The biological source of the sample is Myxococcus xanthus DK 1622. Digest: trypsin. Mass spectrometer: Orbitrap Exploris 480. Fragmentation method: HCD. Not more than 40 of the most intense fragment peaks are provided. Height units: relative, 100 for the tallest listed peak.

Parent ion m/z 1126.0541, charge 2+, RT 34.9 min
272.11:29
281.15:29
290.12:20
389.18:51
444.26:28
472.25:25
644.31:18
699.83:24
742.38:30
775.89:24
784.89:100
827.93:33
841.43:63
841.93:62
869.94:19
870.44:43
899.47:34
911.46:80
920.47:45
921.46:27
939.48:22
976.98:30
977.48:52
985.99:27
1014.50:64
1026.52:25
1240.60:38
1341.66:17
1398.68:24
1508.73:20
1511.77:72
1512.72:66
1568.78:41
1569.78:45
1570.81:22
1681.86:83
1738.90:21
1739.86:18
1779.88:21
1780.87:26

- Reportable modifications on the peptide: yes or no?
  No reportable modification.

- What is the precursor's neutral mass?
  With 1.00728 as the proton mass, (m/z − 1.00728) × 2 = 2250.094 Da.

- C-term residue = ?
  The residue is tyrosine (Y).

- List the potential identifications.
  FGGPIGDVRDPETGLGIGTMVY
Confidence in the match: high, 99%
Lower-ranked matches: none

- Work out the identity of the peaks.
  b(16) 2+: 784.89
b(17): 1681.86
b(19)-H2O 2+: 911.46
b(15): 1511.77
b(10): 1014.50
b(17) 2+: 841.43
b(20)-NH3 2+: 977.48
internal-GTMV: 389.18
b(16) 13C: 1569.78
b(19) 2+: 920.47
b(16): 1568.78
b(12): 1240.60
b(9): 899.47
b(20)-H2O 2+: 976.98
y(2): 281.15
internal-GTM-H2O: 272.11
a(5): 444.26
b(20) 2+: 985.99
y(17) 13C: 1780.87
b(21)-H2O 2+: 1026.52
b(5): 472.25
b(14): 1398.68
b(16)-H2O 2+: 775.89
b(14) 2+: 699.83
b(18): 1738.90
y(17): 1779.88
internal-GTM: 290.12
y(14): 1508.73
b(18) 2+: 869.94
b(7): 644.31
b(13): 1341.66